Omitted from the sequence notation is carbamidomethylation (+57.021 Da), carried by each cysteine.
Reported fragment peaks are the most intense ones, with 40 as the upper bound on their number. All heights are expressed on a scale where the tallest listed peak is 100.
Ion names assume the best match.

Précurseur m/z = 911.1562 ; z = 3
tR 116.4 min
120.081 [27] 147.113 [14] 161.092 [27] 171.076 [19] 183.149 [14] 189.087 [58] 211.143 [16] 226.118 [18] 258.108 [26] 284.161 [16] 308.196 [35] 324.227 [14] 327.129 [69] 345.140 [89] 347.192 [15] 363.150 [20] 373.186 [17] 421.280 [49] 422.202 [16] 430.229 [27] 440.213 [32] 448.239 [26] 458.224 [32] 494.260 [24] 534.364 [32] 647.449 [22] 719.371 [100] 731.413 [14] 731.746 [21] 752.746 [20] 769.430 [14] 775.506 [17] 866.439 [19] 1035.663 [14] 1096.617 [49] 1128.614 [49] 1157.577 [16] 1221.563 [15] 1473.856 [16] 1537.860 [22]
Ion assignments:
ion	m/z
y1 +K	147.11
y3 +AE	347.19
y4 +F	494.26
y6 +PQ	719.37
y7 +F	866.44
y10 +HM(ox)A	1221.56
y19++	1128.61
b2 +TS	189.09
b4 +SS	363.15
y10-CH4SO	1157.58
y19-CH4SO++	1096.62
b2-H2O	171.08
b3-H2O	258.11
b4-H2O	345.14
b5-H2O	458.22
a2	161.09
int(IP-CO)	183.15
int(IP)	211.14
int(PQ)	226.12
int(IPP)	308.20
int(PII)	324.23
int(FPQ)	373.19
int(IPPI)	421.28
int(PPIIL)	534.36
int(PPIILL)	647.45
F immonium	120.08
Possible identities:
- TSSSIPPIILLQFLHM(ox)AFPQFAEK (strong, 90%)
Chemical formula: C129H199N29O34S
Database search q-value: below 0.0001
From protein: Ubiquitin carboxyl-terminal hydrolase 14 (USP14, P54578)
Residues: 166-189
Protein's organism: Homo sapiens
Order taken from the database: T1-S2, P6-L14, H15-A17, P19-Q20, A22-E23

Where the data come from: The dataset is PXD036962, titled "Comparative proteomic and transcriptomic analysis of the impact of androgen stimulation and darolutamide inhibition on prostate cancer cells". The sample under study is from Homo sapiens. Experimental condition: strain: VCaP; material: prostate cancer cell line. Digestion was done with trypsin. Instrument: Q Exactive Plus, HCD.